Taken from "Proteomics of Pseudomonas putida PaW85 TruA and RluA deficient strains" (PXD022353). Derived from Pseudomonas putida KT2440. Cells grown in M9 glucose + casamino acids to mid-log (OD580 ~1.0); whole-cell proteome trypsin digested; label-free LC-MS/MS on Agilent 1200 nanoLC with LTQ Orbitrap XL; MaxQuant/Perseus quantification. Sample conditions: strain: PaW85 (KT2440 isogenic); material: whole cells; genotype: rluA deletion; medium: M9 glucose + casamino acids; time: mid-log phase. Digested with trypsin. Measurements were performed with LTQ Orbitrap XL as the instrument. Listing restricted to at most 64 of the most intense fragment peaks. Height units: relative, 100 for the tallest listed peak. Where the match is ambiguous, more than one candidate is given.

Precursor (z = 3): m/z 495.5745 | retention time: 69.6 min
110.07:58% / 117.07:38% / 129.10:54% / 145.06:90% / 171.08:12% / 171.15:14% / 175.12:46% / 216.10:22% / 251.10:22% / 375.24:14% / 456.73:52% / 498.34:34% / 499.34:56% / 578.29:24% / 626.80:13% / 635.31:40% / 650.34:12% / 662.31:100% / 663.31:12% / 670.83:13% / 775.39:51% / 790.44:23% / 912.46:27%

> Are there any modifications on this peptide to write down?
No modifications to list.

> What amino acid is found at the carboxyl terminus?
R, arginine.

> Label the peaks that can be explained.
110.07 = immonium H, 117.07 = a2, 145.06 = b2, 175.12 = y1, 216.10 = b3, 375.24 = y3, 456.73 = y8++, 578.29 = y11++, 626.80 = y12-NH3++, 635.31 = y12++, 662.31 = y6, 670.83 = y13++, 775.39 = y7, 912.46 = y8

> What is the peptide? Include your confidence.
SGANGSVHIGDDSIR (0.99)

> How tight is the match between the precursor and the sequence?
The calculated value is m/z 495.5745, and the resulting error is +0.1 ppm.